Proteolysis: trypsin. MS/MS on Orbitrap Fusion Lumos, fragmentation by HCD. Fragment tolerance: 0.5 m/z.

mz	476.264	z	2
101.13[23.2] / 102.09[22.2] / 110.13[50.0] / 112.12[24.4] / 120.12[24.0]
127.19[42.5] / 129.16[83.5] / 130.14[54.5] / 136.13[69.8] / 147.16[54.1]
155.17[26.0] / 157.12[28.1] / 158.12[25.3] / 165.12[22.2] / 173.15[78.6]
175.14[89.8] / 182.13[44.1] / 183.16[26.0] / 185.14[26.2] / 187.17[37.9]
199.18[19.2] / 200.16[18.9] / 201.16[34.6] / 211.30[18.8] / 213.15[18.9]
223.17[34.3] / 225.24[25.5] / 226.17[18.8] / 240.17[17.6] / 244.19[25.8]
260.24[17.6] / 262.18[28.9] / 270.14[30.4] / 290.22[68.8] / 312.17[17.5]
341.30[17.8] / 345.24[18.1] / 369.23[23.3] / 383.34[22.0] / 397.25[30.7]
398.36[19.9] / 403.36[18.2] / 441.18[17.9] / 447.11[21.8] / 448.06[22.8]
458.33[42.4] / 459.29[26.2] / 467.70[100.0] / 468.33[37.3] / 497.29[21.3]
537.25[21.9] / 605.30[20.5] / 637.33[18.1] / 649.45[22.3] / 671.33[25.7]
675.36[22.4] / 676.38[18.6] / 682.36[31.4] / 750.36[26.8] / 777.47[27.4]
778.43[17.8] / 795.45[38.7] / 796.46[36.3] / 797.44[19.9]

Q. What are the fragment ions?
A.
175.14,y1
682.36,y5
795.45,y6
270.14,b2
383.34,b3
649.45,b5
777.47,b6
157.12,y1-H2O
129.16,a1
136.13,Y immonium

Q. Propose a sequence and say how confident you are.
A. RLLYCQR
Certainty: fairly high, 95%